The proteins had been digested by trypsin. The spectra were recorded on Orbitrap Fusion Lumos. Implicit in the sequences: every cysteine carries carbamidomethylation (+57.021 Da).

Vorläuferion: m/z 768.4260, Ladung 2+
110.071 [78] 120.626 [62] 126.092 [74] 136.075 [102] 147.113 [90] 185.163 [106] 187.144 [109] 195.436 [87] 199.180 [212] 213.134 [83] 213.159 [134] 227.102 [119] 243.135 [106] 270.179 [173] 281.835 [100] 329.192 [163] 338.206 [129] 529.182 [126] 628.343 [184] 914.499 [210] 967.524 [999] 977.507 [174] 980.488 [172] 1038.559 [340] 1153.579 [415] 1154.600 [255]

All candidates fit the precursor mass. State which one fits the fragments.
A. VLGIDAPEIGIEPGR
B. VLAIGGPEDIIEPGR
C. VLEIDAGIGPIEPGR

Chosen: A (VLGIDAPEIGIEPGR). Matching the b and y ions to the spectrum gives 7 for A, 2 for B and 2 for C.

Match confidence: confident, 99%
Marked peaks:
- 185.163: a2
- 213.159: b2
- 227.102: PE internal
- 243.135: EI internal
- 270.179: b3
- 329.192: y3
- 628.343: y6
- 967.524: y9
- 1038.559: y10
- 1153.579: y11